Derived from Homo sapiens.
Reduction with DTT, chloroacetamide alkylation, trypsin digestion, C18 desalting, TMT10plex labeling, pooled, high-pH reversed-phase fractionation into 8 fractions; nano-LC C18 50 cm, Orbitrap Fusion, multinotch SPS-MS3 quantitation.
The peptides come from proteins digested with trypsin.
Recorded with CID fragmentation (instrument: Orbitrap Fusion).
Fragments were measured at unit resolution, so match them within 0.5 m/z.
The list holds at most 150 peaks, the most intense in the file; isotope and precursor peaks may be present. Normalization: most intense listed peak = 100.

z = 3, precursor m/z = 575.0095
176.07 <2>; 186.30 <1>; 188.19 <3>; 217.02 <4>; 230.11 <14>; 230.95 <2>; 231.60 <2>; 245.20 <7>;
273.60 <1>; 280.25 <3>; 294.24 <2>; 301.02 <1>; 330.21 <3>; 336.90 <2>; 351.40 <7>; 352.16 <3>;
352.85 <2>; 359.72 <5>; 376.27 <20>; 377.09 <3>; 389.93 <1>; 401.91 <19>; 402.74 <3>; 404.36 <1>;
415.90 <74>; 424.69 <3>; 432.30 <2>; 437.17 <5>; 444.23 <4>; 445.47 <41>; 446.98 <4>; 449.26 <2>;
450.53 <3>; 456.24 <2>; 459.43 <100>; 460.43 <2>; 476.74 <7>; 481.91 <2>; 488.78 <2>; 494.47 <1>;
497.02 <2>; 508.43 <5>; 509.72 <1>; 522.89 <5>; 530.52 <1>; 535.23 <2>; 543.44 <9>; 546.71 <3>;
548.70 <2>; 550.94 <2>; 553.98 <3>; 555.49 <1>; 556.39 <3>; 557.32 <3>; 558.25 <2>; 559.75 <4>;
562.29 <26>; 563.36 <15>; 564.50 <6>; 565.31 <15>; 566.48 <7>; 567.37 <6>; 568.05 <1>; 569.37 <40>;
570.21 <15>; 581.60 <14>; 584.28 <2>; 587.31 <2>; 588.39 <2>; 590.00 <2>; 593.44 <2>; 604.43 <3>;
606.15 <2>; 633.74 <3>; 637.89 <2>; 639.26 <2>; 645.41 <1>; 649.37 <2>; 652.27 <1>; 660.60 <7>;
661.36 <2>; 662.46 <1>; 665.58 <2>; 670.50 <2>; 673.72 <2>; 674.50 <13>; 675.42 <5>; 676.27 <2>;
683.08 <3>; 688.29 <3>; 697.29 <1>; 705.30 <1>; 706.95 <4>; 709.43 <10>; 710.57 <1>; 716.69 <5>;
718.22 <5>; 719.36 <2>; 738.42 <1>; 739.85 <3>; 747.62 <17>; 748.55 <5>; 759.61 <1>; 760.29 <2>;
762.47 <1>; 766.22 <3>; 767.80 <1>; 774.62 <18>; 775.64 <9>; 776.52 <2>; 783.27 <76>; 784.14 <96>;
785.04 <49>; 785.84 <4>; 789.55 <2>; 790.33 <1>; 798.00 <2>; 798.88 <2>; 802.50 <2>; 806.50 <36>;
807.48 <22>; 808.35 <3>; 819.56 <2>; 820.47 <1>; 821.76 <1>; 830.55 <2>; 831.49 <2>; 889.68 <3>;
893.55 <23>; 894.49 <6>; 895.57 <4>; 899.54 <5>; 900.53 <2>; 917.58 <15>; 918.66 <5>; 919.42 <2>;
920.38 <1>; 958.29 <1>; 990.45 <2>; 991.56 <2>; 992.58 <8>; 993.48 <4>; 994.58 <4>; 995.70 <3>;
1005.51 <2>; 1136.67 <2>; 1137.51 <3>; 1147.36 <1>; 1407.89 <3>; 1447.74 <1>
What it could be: {"(tmt)-K(tmt)NESPFWK(tmt)": "99%"}
PTMs: a TMT 6/10/11-plex tag on the N-terminus, a TMT 6/10/11-plex tag on K1 and a TMT 6/10/11-plex tag on K8
Explained intensity: 34%
Bonds covered: 6 of 7
Organism: Homo sapiens
Precursor neutral mass: 1722.007 Da
Matched peaks: 376.27 y1, 562.29 y2, 709.43 y3, 806.50 y4, 893.55 y5, 1136.67 y7, 415.90 b3 2+, 917.58 b4, 459.43 b4 2+, 581.60 b6 2+, 674.50 b7 2+, 899.54 b4-H2O, 802.50 a3, 377.09 y1 M+1, 710.57 y3 M+1, 807.48 y4 M+1, 894.49 y5 M+1, 900.53 b4-H2O M+1, 918.66 b4 M+1